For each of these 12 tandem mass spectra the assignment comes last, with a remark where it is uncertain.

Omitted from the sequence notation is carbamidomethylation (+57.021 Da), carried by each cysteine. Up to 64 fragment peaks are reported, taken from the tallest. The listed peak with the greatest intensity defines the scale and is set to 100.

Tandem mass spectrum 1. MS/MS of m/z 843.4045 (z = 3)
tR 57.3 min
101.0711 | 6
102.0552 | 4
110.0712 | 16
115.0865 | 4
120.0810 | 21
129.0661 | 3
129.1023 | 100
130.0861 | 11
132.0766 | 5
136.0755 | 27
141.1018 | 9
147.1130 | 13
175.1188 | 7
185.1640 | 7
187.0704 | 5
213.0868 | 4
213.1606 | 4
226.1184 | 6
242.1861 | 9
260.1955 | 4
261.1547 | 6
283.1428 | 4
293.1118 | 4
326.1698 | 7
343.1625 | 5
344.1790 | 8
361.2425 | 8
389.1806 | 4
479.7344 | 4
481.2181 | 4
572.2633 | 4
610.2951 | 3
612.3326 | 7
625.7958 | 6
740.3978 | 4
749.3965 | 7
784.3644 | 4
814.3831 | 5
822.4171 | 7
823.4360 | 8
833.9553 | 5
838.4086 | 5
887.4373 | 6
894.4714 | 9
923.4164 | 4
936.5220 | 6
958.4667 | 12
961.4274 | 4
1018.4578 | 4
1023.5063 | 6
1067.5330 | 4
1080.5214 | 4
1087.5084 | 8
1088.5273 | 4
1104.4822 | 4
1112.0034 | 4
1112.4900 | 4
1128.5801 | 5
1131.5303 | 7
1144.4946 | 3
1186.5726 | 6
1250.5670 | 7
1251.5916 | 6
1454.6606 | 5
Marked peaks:
y1+: 147.11
y2+: 260.20
y3+: 361.24
y5+: 612.33
y6+: 740.40
y7+: 887.44
y8+: 958.47
y8++: 479.73
y9+: 1087.51
y10+: 1250.57
y10++: 625.80
y12+: 1454.66
y13++: 784.36
b2+: 242.19
b8+: 814.38
b9+: 961.43
b9++: 481.22
b11+: 1131.53
y1-H2O+: 129.10
y1-NH3+: 130.09
y7-CH4SO+: 823.44
y8-CH4SO+: 894.47
y10-CH4SO+: 1186.57
b3-H2O++: 141.10
b11-CH4SO+: 1067.53
Q immonium: 101.07
E immonium: 102.06
H immonium: 110.07
F immonium: 120.08
Y immonium: 136.08
Plausible peptides:
* IKGEGEAEM[Oxidation]LGFYEAM[Oxidation]QNHTIK | probable, 90%
PTMs: oxidation on M9 and oxidation on M16
Explained intensity: 67%
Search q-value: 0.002

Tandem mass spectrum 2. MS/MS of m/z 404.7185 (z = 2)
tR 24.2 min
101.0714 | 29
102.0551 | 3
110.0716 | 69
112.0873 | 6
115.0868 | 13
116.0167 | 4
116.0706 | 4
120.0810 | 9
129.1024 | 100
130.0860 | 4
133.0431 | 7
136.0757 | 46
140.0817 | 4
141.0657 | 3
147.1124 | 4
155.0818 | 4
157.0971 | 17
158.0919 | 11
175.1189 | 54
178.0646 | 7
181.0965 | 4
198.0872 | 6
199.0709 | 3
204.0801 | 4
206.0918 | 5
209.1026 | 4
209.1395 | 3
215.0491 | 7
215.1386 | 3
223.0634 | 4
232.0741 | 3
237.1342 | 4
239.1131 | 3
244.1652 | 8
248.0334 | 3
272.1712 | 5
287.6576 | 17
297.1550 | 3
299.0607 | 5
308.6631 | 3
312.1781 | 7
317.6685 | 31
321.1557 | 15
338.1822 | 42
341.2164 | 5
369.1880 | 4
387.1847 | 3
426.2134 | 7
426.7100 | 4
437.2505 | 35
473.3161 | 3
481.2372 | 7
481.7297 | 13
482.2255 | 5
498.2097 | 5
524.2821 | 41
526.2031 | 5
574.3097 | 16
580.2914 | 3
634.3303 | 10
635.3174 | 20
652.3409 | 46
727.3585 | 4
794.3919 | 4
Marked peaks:
y1+: 175.12
y2+: 338.18
y3+: 437.25
y4+: 524.28
y5+: 652.34
b2+: 157.10
y1-NH3+: 158.09
y2-NH3+: 321.16
y5-NH3+: 635.32
y5-H2O++: 317.67
a2+: 129.10
Q immonium: 101.07
R-NH3 immonium: 112.09
Y immonium: 136.08
Plausible peptides:
* GVQSVYR | probable, 95%
PTMs: none
Explained intensity: 59%
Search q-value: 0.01

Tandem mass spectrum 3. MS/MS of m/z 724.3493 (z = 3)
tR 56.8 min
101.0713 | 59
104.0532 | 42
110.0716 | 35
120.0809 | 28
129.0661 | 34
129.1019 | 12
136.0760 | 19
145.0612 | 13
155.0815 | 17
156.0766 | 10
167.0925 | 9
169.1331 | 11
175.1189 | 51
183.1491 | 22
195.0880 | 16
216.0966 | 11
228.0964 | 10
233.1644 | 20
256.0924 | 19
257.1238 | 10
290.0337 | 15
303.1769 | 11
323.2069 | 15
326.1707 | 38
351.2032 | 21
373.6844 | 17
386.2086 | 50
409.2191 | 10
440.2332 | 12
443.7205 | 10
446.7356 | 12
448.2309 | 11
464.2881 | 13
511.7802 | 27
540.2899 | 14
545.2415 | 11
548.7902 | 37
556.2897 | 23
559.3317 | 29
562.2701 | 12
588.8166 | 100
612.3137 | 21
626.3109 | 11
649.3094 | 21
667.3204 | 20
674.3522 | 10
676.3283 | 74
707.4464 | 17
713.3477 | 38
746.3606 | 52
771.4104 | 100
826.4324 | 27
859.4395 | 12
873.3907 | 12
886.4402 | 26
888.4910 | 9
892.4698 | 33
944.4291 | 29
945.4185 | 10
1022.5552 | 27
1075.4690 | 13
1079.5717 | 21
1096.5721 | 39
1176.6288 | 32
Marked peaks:
y1+: 175.12
y5+: 559.33
y6+: 674.35
y7+: 771.41
y7++: 386.21
y8+: 886.44
y8++: 443.72
y10+: 1096.57
y10++: 548.79
b5+: 556.29
b8+: 873.39
b9+: 944.43
b10+: 1075.47
a2+: 233.16
int NAA: 257.12
int PLD: 326.17
int IGHT: 409.22
M immonium: 104.05
H immonium: 110.07
F immonium: 120.08
Plausible peptides:
* FIGHTMADAMPLDPDKNAAR | probable, 90%
PTMs: none
Explained intensity: 39%
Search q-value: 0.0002

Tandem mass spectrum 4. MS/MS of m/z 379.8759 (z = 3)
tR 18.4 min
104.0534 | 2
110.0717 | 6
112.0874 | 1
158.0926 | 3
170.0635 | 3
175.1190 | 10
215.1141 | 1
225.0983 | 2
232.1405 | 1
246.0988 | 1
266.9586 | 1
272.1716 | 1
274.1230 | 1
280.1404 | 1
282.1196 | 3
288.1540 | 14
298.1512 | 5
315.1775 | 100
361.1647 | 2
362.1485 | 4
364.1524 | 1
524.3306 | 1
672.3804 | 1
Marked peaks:
y1+: 175.12
y5+: 672.38
y1-NH3+: 158.09
H immonium: 110.07
R-NH3 immonium: 112.09
Plausible peptides:
* AGLSHQQQLR | possible, 60%
* something else | possible, 40%

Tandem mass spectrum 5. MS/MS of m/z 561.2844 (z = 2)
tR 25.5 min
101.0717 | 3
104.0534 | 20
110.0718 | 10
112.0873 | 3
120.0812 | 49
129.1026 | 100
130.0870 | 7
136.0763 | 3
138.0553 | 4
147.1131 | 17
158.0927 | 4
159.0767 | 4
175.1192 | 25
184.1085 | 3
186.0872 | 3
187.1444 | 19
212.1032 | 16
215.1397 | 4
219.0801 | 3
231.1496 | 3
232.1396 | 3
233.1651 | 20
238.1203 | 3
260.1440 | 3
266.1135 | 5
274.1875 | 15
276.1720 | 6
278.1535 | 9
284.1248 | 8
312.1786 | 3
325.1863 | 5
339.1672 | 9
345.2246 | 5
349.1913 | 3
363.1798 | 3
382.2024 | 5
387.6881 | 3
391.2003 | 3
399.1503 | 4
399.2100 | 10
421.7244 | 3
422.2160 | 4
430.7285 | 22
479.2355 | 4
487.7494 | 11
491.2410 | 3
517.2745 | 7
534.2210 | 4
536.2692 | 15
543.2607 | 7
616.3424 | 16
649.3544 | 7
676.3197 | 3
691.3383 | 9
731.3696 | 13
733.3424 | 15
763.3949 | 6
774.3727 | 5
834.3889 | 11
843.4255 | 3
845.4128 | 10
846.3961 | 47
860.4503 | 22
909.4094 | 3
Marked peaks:
y1+: 175.12
y2+: 274.19
y4+: 517.27
y5+: 616.34
y6+: 731.37
y7+: 846.40
y8++: 487.75
b2+: 276.17
b3+: 391.20
y1-NH3+: 158.09
y8-NH3++: 479.24
R-NH3 immonium: 112.09
F immonium: 120.08
Plausible peptides:
* FKDDVNEVR | confident, 99%
PTMs: none
Explained intensity: 30%
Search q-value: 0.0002

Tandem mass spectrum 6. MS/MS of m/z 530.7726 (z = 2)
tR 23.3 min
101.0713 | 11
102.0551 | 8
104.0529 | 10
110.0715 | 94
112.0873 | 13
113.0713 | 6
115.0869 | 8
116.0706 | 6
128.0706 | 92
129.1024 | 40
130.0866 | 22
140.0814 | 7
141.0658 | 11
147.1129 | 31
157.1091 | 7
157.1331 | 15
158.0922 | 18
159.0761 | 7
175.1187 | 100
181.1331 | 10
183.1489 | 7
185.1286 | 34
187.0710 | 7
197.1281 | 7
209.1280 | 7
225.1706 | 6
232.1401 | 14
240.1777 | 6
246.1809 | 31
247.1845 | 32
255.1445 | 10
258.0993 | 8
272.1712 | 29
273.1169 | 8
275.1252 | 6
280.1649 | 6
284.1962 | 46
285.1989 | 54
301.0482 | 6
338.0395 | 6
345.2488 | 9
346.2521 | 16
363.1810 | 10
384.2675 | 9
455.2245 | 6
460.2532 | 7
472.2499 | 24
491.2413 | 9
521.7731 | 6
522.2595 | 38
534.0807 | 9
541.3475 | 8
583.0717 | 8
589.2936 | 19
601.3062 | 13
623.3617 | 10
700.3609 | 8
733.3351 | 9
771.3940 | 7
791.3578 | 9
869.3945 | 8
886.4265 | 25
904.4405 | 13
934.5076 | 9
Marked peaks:
y1+: 175.12
y4+: 460.25
y5+: 589.29
y7+: 791.36
y8+: 904.44
b4+: 472.25
b6+: 700.36
b7+: 771.39
b8+: 886.43
y1-H2O+: 157.11
y1-NH3+: 158.09
y2-NH3+: 273.12
b4-NH3+: 455.22
b8-NH3+: 869.39
precursor-H2O++: 521.77
precursor-NH3++: 522.26
E immonium: 102.06
R-NH3 immonium: 112.09
Plausible peptides:
* RLSDEVADR | confident, 99%
PTMs: none
Explained intensity: 28%
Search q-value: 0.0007

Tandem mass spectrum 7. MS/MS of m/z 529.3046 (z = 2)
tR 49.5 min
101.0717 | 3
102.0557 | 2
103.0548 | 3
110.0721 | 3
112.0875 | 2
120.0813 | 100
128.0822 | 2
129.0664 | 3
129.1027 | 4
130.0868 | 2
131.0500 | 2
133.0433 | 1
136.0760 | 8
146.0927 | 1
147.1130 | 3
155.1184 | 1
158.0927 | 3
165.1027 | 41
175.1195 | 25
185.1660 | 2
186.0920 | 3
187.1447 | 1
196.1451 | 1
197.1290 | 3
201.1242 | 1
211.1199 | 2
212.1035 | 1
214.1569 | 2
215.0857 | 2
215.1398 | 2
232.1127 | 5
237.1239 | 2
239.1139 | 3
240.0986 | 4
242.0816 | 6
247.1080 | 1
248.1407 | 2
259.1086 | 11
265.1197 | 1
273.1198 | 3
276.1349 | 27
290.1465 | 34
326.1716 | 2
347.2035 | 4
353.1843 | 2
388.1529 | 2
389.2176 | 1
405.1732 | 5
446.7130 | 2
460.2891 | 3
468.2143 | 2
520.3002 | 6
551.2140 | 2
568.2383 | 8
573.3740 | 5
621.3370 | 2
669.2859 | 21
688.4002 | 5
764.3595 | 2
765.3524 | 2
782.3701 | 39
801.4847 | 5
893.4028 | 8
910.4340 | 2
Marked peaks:
y1+: 175.12
y3+: 347.20
y4+: 460.29
y5+: 573.37
y6+: 688.40
y7+: 801.48
y1-NH3+: 158.09
b2-H2O+: 239.11
b2-NH3+: 240.10
b3-NH3+: 353.18
b4-NH3+: 468.21
a1+: 101.07
precursor-H2O++: 520.30
R-NH3 immonium: 112.09
Plausible peptides:
* QQLDLIATR | confident, 99%
PTMs: none
Explained intensity: 16%
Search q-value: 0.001

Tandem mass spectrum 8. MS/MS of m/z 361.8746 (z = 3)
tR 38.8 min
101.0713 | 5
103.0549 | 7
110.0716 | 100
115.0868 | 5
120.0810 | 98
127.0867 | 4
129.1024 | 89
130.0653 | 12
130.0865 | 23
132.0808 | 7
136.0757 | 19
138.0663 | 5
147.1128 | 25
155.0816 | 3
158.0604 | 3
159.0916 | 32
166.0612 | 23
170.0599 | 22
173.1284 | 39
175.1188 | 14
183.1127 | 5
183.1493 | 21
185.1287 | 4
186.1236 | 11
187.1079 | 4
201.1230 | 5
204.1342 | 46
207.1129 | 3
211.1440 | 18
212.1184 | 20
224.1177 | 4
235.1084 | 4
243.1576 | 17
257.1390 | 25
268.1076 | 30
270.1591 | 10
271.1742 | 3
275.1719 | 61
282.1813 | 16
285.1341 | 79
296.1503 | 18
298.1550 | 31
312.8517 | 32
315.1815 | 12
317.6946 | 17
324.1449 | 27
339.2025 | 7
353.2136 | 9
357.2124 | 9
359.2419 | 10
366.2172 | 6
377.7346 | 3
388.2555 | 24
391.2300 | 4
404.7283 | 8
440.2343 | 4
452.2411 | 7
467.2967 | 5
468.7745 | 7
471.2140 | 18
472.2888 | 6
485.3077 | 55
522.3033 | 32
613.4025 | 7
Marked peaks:
y1+: 147.11
y2+: 204.13
y3+: 275.17
y4+: 388.26
y5+: 485.31
y5++: 243.16
y6+: 613.40
y8++: 468.77
y8+++: 312.85
b2+: 285.13
b3+: 471.21
y1-H2O+: 129.10
y1-NH3+: 130.09
y2-H2O+: 186.12
y2-NH3+: 187.11
a2+: 257.14
int PL-CO: 183.15
int LA: 185.13
int PL: 211.14
int PLA: 282.18
int HW-CO: 296.15
int WK: 315.18
int HW: 324.14
int PLAG: 339.20
int HWK: 452.24
H immonium: 110.07
F immonium: 120.08
W immonium: 159.09
Plausible peptides:
* FHWKPLAGK | confident, 99%
PTMs: none
Explained intensity: 69%
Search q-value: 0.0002

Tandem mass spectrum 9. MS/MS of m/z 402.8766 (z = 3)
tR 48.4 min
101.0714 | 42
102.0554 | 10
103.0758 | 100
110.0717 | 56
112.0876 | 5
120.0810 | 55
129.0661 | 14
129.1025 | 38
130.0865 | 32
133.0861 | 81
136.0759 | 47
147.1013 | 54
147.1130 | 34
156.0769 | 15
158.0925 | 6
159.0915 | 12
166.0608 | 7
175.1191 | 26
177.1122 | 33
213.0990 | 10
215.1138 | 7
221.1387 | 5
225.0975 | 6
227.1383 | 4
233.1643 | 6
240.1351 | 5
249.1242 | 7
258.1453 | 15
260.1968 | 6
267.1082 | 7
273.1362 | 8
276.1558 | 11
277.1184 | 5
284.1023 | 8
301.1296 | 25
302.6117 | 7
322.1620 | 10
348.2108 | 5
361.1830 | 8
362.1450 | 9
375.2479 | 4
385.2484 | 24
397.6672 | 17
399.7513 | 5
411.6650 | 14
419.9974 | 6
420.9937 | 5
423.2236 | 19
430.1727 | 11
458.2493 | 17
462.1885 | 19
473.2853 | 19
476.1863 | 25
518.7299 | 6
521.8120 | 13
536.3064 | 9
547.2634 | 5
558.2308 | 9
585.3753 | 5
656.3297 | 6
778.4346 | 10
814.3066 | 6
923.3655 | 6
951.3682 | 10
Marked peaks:
y1+: 147.11
y2+: 276.16
y3+: 423.22
y4+: 536.31
y6+: 778.43
y7++: 458.25
b2+: 129.07
b5+: 558.23
y1-H2O+: 129.10
y1-NH3+: 130.09
y2-H2O+: 258.15
a2+: 101.07
int YHE: 430.17
E immonium: 102.06
H immonium: 110.07
F immonium: 120.08
Y immonium: 136.08
Plausible peptides:
* GAYHEILFEK | confident, 99%
PTMs: none
Explained intensity: 39%
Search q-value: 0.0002

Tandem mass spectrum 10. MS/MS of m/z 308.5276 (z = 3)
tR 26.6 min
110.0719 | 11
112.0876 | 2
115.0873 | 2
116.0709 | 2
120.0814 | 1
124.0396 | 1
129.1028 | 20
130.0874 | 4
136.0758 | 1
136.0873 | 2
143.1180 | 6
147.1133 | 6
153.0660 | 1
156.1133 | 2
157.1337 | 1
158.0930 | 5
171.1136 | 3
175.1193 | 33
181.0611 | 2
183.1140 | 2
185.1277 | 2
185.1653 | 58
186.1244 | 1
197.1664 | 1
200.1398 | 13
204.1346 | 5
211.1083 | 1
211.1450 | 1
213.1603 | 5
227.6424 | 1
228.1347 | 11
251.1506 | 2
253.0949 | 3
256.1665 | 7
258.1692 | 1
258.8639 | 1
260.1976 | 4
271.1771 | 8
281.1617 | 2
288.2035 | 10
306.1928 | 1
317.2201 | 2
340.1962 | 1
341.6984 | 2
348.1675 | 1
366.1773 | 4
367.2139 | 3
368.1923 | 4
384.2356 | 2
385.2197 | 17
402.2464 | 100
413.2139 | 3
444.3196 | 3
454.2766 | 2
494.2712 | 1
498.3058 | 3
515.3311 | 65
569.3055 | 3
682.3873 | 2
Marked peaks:
y1+: 147.11
y2+: 204.13
y3+: 317.22
y4+: 454.28
y4++: 227.64
y5+: 569.31
y6+: 682.39
y6++: 341.70
y6+++: 228.13
y1-H2O+: 129.10
y1-NH3+: 130.09
y2-H2O+: 186.12
H immonium: 110.07
Plausible peptides:
* LKLDHLGK | probable, 90%
PTMs: none
Explained intensity: 15%
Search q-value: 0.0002

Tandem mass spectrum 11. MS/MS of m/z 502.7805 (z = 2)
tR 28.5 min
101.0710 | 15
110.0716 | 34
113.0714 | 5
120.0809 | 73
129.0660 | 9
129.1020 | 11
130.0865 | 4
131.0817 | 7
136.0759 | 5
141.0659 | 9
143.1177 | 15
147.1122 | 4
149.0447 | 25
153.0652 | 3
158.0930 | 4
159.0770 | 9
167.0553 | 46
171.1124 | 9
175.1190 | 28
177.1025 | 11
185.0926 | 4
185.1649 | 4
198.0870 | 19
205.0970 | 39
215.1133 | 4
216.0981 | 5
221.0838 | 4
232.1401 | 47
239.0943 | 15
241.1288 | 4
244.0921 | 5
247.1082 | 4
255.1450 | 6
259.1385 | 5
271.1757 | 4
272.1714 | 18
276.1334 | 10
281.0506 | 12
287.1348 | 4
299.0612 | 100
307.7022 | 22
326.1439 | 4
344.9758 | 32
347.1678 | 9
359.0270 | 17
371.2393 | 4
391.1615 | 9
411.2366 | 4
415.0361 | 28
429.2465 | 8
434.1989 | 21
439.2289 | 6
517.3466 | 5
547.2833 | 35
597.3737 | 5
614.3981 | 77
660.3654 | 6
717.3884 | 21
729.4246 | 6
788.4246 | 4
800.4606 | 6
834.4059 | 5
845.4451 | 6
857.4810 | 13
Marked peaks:
y1+: 175.12
y4+: 517.35
y5+: 614.40
y5++: 307.70
y6+: 729.42
y7+: 800.46
y8+: 857.48
y8++: 429.25
b2+: 205.10
b3+: 276.13
b4+: 391.16
y1-NH3+: 158.09
y5-NH3+: 597.37
a2+: 177.10
int GAD: 244.09
F immonium: 120.08
Plausible peptides:
* FGADPTLKR | confident, 99%
PTMs: none
Explained intensity: 32%
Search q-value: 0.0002

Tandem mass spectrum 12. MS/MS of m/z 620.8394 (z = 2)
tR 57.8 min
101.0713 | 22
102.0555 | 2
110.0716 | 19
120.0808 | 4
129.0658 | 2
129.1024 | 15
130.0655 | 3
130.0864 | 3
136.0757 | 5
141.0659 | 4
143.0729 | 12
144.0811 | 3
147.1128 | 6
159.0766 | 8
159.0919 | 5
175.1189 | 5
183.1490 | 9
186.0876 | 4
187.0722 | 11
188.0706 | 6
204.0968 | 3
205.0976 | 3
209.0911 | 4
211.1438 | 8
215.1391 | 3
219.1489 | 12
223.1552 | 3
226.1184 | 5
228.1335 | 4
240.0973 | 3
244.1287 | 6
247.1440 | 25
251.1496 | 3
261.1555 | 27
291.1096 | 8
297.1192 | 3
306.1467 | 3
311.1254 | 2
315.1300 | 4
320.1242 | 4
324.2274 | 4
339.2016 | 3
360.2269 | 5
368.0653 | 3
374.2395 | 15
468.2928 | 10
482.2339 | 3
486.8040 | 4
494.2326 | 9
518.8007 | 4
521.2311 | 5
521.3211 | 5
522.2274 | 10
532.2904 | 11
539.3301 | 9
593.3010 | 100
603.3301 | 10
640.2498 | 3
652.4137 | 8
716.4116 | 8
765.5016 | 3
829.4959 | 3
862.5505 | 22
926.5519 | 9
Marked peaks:
y1+: 175.12
y4+: 532.29
y5+: 603.33
y6+: 716.41
y7+: 829.50
y8+: 926.55
b2+: 187.07
b3+: 315.13
y4-CH4SO+: 468.29
y5-CH4SO+: 539.33
y6-CH4SO+: 652.41
y7-CH4SO+: 765.50
y8-CH4SO+: 862.55
b3-H2O+: 297.12
a2+: 159.08
Q immonium: 101.07
E immonium: 102.06
Plausible peptides:
* GEQPLLAPLM[Oxidation]R | probable, 90%
PTMs: oxidation on M10
Explained intensity: 27%
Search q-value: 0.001

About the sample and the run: Protease used: trypsin. Spectra were acquired by HCD fragmentation; the instrument was Q Exactive HF.